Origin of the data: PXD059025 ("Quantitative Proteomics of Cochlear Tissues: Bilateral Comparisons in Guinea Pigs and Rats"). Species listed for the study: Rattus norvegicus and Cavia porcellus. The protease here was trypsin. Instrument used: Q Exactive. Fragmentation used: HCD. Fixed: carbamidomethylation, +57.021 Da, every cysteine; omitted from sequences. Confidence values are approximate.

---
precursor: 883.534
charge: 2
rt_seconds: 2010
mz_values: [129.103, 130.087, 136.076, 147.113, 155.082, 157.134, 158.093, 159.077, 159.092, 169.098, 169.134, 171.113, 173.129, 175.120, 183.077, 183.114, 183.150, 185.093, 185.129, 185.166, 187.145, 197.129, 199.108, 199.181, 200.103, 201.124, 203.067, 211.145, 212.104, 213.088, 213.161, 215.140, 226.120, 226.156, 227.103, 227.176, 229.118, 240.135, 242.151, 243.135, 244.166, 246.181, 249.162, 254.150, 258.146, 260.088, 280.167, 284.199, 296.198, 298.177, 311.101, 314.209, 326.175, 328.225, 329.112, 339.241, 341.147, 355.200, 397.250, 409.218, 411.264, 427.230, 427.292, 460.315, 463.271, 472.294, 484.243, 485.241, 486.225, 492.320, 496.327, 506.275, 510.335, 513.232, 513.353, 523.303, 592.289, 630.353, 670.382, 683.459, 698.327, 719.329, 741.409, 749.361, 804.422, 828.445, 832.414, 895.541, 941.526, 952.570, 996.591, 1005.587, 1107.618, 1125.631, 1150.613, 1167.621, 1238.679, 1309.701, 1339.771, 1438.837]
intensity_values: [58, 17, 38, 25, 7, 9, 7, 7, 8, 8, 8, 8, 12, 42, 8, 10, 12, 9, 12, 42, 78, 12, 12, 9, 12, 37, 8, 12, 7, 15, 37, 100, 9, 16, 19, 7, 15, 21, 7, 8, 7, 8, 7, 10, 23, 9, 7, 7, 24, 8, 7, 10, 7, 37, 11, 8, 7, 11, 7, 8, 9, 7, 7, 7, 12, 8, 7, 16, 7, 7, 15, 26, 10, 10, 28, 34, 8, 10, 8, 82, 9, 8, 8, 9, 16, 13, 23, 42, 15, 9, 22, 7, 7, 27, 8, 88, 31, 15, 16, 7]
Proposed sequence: TIIVTIETPDGIPIKR [99%]
Cleavages seen: 9 of 15; Protein's organism: Cavia porcellus; Precursor neutral mass: 1765.053 Da
Ions assigned:
| m/z | ion |
|---|---|
| 158.093 | y1-NH3 |
| 175.120 | y1 |
| 187.145 | a2 |
| 197.129 | b2-H2O |
| 215.140 | b2 |
| 296.198 | internal IVT-H2O |
| 314.209 | internal IVT |
| 328.225 | b3 |
| 339.241 | internal PIK |
| 427.292 | b4 |
| 496.327 | y4-NH3 |
| 510.335 | b5-H2O |
| 513.353 | y4 |
| 670.382 | y12++ |
| 683.459 | y6 |
| 895.541 | y8 |
| 996.591 | y9 |
| 1107.618 | y10-H2O |
| 1125.631 | y10 |
| 1339.771 | y12 |
| 1438.837 | y13 |